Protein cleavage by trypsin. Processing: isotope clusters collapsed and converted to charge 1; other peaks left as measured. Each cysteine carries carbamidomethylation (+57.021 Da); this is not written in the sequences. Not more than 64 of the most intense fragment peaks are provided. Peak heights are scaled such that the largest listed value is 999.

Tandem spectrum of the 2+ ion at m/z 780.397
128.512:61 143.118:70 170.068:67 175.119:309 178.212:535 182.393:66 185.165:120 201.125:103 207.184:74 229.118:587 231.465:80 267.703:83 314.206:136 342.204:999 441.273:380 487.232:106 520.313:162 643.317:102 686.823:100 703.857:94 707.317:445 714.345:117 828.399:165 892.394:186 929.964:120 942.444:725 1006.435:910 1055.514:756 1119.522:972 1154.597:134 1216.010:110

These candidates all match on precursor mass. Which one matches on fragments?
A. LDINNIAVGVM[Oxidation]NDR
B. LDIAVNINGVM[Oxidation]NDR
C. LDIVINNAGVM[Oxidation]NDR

C, which is LDIVINNAGVM[Oxidation]NDR. A count of matched b and y ions gives 4 for A, 4 for B and 8 for C.

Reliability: very high, 99%
Fragment matches:
- y1, 175.119
- a2, 201.125
- b2, 229.118
- a3, 314.206
- b3, 342.204
- b4, 441.273
- y6-CH4SO, 643.317
- y6, 707.317
- y8-CH4SO, 828.399
- y8, 892.394
- y9-CH4SO, 942.444
- y9, 1006.435
- y10, 1119.522
- y11-CH4SO, 1154.597